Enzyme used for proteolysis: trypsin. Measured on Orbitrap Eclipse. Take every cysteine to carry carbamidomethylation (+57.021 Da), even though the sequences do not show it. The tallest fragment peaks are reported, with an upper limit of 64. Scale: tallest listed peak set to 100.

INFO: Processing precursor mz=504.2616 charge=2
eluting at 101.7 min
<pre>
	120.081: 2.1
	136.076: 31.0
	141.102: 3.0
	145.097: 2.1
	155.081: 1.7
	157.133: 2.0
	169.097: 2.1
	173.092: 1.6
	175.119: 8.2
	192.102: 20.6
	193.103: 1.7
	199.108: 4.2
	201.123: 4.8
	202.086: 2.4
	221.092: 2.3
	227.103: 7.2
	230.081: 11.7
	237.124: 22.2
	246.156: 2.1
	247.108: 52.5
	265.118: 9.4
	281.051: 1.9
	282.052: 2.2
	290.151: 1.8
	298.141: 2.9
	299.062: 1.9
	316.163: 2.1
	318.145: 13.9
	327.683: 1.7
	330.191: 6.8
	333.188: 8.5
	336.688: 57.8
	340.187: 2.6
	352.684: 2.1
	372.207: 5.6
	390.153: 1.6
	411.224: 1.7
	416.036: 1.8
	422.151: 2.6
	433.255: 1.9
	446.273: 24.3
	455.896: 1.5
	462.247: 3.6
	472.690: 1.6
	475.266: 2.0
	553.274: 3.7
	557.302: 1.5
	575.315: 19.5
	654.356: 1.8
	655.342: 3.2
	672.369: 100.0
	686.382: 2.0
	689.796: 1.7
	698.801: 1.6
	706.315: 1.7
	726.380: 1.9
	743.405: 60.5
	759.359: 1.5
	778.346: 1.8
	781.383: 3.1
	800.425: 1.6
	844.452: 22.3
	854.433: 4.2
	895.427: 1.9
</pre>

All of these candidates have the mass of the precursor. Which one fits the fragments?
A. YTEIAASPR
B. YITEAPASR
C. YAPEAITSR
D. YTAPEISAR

D. b and y ions matched in the spectrum: 5 for A, 3 for B, 2 for C and 11 for D.

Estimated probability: 99%
Assignments:
y1+	175.119
y2+	246.156
y3+	333.188
y4+	446.273
y5+	575.315
y6+	672.369
y6++	336.688
y7+	743.405
y7++	372.207
y8+	844.452
b2+	265.118
y3-NH3+	316.163
y5-H2O+	557.302
y6-H2O+	654.356
y6-NH3+	655.342
y6-H2O++	327.683
y7-NH3+	726.380
b2-H2O+	247.108
b3-H2O+	318.145
a2+	237.124
int AP-CO	141.102
int TA-CO	145.097
int TA-H2O	155.081
int AP	169.097
int TA	173.092
int PE-CO	199.108
int IS	201.123
int PE	227.103
int APE	298.141
int PEI	340.187
int APEI	411.224
imm. Y	136.076